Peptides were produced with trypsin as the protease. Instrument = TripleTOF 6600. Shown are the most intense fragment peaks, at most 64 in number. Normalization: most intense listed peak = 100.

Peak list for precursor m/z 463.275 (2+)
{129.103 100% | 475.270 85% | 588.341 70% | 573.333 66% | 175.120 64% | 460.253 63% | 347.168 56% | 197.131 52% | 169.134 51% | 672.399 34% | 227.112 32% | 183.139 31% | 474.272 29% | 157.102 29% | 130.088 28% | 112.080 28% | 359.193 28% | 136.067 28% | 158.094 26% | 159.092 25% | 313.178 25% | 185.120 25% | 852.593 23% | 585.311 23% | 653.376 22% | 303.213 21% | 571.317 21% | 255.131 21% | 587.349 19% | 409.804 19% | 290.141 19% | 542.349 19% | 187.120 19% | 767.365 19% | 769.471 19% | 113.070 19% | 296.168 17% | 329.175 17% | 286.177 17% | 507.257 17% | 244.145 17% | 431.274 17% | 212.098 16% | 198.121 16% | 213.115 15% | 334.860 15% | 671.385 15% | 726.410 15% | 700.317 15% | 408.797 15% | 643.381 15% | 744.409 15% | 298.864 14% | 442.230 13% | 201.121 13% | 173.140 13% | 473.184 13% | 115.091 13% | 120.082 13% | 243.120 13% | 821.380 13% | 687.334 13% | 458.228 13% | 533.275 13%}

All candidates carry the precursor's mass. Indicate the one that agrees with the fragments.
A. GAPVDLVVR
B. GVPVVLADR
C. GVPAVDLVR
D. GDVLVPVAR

The answer is B, GVPVVLADR. Tally of matched b and y ions: 1 for A, 6 for B, 3 for C and 1 for D.

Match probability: 0.99
Annotated peaks: 129.103 = a2, 158.094 = y1-NH3, 175.120 = y1, 290.141 = y2, 474.272 = y4, 573.333 = y5, 672.399 = y6, 769.471 = y7